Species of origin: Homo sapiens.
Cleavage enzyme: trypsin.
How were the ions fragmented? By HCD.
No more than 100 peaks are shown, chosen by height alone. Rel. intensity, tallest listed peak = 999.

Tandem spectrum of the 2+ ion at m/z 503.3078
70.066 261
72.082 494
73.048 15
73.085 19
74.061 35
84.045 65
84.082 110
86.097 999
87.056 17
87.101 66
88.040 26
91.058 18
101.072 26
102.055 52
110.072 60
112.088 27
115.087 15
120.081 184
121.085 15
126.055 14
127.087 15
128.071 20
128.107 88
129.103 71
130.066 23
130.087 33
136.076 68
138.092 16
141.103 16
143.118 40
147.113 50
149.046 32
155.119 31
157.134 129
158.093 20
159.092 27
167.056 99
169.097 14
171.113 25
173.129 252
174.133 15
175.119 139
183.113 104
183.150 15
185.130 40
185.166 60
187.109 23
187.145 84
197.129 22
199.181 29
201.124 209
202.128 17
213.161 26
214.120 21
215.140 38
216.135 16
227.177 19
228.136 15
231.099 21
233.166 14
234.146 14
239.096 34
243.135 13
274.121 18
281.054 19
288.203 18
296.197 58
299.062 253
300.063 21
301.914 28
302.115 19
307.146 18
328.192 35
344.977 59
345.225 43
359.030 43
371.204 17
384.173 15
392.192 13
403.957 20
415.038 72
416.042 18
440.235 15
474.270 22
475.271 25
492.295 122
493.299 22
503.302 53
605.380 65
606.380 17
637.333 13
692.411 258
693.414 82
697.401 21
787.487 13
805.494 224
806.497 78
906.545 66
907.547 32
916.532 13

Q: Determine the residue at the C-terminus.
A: Arginine (R)

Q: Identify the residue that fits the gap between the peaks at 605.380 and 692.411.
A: The spacing comes out at 87.031. That corresponds to serine (S), residue mass 87.032.

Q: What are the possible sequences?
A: VTLSLFGLR (prob. 99%)

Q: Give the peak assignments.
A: y1 +R (175.12), y2 +L (288.20), y3 +G (345.23), y4 +F (492.30), y5 +L (605.38), y6 +S (692.41), y7 +L (805.49), y8 +T (906.55), b2 +VT (201.12), y1-NH3 (158.09), y4-NH3 (475.27), y7-H2O (787.49), b2-H2O (183.11), b3-H2O (296.20), a2 (173.13), int(GL-CO) (143.12), int(GL) (171.11), int(TL-CO) (187.15), int(TL-H2O) (197.13), int(TL) (215.14), V immonium (72.08), T immonium (74.06), L/I immonium (86.10), R-NH3 immonium (112.09), F immonium (120.08), V immonium M+1 (73.09), L/I immonium M+1 (87.10), F immonium M+1 (121.09), a2 M+1 (174.13), b2 M+1 (202.13), y4 M+1 (493.30), y5 M+1 (606.38), y6 M+1 (693.41), y7 M+1 (806.50), y8 M+1 (907.55)